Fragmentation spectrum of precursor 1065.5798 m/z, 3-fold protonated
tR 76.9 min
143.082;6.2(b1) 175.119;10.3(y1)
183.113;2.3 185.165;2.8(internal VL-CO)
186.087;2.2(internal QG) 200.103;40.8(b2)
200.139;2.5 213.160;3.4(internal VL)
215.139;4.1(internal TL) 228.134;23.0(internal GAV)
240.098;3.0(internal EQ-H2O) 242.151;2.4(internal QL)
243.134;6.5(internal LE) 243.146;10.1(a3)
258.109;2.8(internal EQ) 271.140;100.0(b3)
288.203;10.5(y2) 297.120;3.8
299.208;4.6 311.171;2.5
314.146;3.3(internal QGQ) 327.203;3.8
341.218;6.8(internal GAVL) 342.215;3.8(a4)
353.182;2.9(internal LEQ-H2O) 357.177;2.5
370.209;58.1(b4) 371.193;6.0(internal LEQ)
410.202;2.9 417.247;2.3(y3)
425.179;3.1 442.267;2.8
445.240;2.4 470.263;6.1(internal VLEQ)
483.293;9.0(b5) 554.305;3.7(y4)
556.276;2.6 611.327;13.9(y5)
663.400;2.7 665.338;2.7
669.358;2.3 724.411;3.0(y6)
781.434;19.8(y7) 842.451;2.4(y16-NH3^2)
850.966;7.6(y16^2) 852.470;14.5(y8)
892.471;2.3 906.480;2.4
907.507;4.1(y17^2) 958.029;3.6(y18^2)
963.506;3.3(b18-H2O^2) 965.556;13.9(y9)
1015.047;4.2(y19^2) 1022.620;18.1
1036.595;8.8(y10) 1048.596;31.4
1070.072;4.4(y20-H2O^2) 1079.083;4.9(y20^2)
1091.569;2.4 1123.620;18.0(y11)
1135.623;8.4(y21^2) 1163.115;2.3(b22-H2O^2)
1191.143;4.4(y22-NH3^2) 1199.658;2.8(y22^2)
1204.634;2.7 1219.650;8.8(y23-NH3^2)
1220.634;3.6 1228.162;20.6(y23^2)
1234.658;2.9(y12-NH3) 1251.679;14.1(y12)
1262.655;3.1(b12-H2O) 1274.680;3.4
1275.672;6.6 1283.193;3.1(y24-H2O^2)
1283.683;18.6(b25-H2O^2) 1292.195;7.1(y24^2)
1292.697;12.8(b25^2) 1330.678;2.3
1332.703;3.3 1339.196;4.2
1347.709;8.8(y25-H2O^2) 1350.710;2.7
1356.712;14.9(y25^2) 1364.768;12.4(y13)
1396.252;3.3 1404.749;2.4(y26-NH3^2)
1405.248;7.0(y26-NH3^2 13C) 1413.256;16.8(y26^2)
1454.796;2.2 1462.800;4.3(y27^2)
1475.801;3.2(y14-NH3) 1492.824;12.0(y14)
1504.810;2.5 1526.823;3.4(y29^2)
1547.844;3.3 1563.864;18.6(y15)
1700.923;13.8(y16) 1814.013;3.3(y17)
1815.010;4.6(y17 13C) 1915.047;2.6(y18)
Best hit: [Carbamyl]-VGAVLEQGQLQNTLHAQLQSALAGLGHEIR
Match probability: 90%
Mods: carbamylation on the N-terminus
Mass error: +6.9 ppm
Matched intensity: 83%
Cleavages seen: 29 of 29
Protein: Protein unc-13 homolog D (UNC13D, Q70J99)
Protein positions: 728-757
Precursor neutral mass: 3193.718 Da
Order taken from the database: none

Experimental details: This sample is of Homo sapiens origin. The sample: clinical group: histologically normal; time: adult; material: CD4+ T cells; extract: basic reversed-phase peptide fractionation; method: basic reversed-phase fractionation, LTQ Orbitrap Elite; fraction: 02. The digesting enzyme was trypsin. The technique used to fragment the peptides was HCD.